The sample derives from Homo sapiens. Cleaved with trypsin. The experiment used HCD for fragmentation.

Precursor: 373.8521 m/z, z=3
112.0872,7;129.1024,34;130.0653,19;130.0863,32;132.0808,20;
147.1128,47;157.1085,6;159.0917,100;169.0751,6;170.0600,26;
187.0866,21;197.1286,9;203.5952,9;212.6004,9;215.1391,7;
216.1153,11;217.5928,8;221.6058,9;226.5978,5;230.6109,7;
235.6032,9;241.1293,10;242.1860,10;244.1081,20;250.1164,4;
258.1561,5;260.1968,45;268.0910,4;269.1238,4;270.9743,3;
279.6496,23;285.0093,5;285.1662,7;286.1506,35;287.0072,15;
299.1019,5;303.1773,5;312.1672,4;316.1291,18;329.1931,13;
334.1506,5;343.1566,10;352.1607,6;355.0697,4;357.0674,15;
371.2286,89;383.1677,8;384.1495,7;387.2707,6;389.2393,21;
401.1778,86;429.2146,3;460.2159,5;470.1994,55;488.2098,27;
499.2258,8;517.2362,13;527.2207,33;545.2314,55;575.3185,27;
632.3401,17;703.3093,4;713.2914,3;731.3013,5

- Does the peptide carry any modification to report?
  No.

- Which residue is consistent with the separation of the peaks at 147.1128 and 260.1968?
  For a gap of 113.0840, the match is leucine or isoleucine (L/I), with residue mass 113.0841.

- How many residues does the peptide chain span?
  Its length is 9 residues.

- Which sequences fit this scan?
  REDSGWELK [99%]

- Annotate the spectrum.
  imm(R-NH3): 112.0872
y(1)-H2O: 129.1024
y(1)-NH3: 130.0863
y(1): 147.1128
imm(W): 159.0917
internal-GW-CO: 216.1153
b(4)-H2O²⁺: 235.6032
y(2)-H2O: 242.1860
internal-GW: 244.1081
a(2): 258.1561
y(2): 260.1968
b(2)-NH3: 269.1238
y(4)-NH3²⁺: 279.6496
b(2): 286.1506
internal-WE: 316.1291
y(3)-H2O: 371.2286
b(3)-H2O: 383.1677
b(3)-NH3: 384.1495
y(3): 389.2393
b(3): 401.1778
internal-WEL: 429.2146
a(4): 460.2159
b(4)-H2O: 470.1994
b(4): 488.2098
a(5): 517.2362
b(5)-H2O: 527.2207
b(5): 545.2314
y(4): 575.3185
y(5): 632.3401

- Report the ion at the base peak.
  The signal at m/z 159.0917 is annotated imm(W): the immonium ion of tryptophan.

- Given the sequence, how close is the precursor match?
  Expected m/z 373.8525; deviation -1.0 ppm.

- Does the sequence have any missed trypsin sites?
  Total missed: 1 (after R1).

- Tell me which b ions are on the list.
  b2, b3, b4 and b5.